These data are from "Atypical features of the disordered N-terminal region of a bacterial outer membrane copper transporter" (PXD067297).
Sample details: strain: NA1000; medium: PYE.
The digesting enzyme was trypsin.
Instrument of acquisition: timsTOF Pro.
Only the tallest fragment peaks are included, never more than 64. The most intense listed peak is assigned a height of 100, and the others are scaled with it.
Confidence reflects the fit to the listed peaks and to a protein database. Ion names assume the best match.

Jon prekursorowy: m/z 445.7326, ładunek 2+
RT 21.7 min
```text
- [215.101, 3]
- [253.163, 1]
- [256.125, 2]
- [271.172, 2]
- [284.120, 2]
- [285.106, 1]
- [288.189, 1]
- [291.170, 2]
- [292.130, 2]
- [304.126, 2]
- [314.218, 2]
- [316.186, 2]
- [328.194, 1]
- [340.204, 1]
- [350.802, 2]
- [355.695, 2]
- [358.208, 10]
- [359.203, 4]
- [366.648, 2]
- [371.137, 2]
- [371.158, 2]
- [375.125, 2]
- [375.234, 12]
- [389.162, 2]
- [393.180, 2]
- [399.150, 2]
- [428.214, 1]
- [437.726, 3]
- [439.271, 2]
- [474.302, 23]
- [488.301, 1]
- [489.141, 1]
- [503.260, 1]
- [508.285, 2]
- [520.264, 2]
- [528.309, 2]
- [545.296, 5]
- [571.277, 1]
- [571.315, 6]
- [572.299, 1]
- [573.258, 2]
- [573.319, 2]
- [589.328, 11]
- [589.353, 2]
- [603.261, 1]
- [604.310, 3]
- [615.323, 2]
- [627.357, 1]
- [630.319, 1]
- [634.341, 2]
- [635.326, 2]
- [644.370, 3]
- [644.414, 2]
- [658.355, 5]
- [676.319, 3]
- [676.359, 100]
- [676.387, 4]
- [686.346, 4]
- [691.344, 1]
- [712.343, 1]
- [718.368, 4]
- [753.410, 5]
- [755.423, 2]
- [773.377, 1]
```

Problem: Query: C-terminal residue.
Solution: Arginine, i.e. R.

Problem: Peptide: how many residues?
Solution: It has 8 residues.

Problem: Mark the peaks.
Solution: 375.234 -> y3, 474.302 -> y4, 589.328 -> y5, 676.359 -> y6, 215.101 -> b2, 603.261 -> b6, 358.208 -> y3-NH3, 571.315 -> y5-H2O, 572.299 -> y5-NH3, 658.355 -> y6-H2O, 284.120 -> b3-H2O, 399.150 -> b4-H2O, 389.162 -> internal-SDVS

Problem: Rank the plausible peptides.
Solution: DVSDVSLR
How sure: high
Runners-up: none in contention

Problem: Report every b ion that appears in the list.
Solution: b2 and b6.

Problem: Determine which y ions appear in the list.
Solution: y3, y4, y5 and y6.